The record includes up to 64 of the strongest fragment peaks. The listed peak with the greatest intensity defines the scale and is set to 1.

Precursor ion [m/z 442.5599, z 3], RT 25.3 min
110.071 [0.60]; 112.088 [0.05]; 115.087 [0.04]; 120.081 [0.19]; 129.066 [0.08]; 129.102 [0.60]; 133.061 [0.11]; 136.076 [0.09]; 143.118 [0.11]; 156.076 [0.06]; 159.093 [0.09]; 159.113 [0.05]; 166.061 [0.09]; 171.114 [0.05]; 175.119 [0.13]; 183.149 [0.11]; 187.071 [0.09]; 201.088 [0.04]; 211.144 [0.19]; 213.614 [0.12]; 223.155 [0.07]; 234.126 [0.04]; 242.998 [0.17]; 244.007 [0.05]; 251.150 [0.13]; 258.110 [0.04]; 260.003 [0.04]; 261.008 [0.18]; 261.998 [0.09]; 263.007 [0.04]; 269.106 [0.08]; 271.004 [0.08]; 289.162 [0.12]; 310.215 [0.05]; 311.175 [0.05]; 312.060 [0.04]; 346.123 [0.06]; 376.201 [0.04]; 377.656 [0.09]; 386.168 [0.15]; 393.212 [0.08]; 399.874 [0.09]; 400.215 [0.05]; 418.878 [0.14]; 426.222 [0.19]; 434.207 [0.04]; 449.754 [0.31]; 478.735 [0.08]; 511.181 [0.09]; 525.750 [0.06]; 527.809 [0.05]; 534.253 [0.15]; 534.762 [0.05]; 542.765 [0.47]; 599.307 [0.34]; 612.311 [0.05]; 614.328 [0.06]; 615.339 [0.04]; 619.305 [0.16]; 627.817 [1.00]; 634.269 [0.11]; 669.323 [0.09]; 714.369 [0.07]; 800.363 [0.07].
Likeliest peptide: AGLQRMGWHNR
Posterior probability: 99%
Lower-ranked matches: none
Mods: none; Elemental formula: C56H88N22O14S; From protein: Porphobilinogen deaminase (HMBS, P08397)
Peak identities:
627.817  y10++
110.071  H immonium
542.765  y8++
599.307  y9++
426.222  y3+
619.305  y10-NH3++
534.253  y8-NH3++
418.878  y10+++
175.119  y1+
213.614  y3++
289.162  y2+
143.118  internal-GL-CO
399.874  y9+++
159.093  W immonium
669.323  y5+
478.735  y7++
129.066  b2+
800.363  y6+
714.369  b7+
112.088  R-NH3 immonium
171.114  internal-GL

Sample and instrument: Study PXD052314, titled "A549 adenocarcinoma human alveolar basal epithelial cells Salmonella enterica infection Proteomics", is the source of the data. Species in the dataset: Escherichia coli and Homo sapiens. Sample conditions: strain: A549; material: cells. No protease was used to prepare these peptides. Spectra from Orbitrap Exploris 480, fragmentation method HCD.